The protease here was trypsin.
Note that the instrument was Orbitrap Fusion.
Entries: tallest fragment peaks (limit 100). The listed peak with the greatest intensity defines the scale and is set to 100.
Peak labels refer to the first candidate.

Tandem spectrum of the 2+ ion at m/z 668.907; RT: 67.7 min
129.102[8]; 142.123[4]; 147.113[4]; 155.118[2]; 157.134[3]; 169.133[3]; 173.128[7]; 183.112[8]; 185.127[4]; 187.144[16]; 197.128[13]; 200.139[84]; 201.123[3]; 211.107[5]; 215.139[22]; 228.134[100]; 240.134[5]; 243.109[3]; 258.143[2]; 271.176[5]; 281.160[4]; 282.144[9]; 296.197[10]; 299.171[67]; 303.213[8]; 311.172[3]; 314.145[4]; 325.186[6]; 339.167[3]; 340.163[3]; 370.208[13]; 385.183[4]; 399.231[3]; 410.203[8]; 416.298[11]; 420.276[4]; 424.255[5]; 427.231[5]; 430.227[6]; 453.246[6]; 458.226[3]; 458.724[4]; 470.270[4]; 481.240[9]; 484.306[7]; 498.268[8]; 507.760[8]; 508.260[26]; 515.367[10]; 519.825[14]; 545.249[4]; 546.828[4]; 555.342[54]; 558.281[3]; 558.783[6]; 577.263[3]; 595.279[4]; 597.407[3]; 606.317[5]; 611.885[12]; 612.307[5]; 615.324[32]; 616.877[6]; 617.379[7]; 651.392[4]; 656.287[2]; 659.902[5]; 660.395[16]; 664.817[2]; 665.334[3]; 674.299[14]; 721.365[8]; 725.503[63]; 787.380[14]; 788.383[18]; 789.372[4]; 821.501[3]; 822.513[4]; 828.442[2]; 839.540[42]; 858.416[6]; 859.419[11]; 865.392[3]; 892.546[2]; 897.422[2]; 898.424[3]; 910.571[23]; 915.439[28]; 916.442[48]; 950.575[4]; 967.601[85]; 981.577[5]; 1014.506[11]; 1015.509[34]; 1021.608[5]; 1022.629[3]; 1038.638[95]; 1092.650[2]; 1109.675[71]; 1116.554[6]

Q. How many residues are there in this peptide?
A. The peptide is 13 residues long.

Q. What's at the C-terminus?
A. K, that is, lysine.

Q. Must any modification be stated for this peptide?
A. No reportable modification.

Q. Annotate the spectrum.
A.
- y1, 147.113
- y2, 303.213
- y3, 416.298
- y4, 515.367
- y6, 725.503
- y7, 839.540
- y7²⁺, 420.276
- y8, 910.571
- y9, 967.601
- y9²⁺, 484.306
- y10, 1038.638
- y10²⁺, 519.825
- y11, 1109.675
- y11²⁺, 555.342
- y12²⁺, 611.885
- b2, 228.134
- b3, 299.171
- b4, 370.208
- b5, 427.231
- b6, 498.268
- b7, 612.307
- y1-H2O, 129.102
- y7-NH3, 822.513
- y9-NH3, 950.575
- y10-NH3, 1021.608
- y11-NH3, 1092.650
- y11-NH3²⁺, 546.828
- b2-NH3, 211.107
- b3-H2O, 281.160
- b3-NH3, 282.144
- b5-NH3, 410.203
- b6-NH3, 481.240
- b7-NH3, 595.279
- a2, 200.139
- a3, 271.176
- a6, 470.270
- parent-H2O²⁺, 659.902
- parent-NH3²⁺, 660.395
- internal-LA-CO, 157.134
- internal-LA, 185.127
- internal-GAN, 243.109
- internal-AGAN, 314.145
- internal-NPI, 325.186
- internal-GANP, 340.163
- internal-NPIV, 424.255

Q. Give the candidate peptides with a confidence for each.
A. NLAAGANPIVLRK
Match confidence: 0.99
Runners-up: n/a

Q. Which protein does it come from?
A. Chaperonin GroEL (groL, A0A3E2VRF1, Enterocloster citroniae), residues 105 to 117 (not unique: other genes encoding it, 1).

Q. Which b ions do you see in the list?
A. b2, b3, b4, b5, b6 and b7.

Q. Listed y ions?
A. y1, y2, y3, y4, y6, y7, y8, y9, y10, y11 and y12.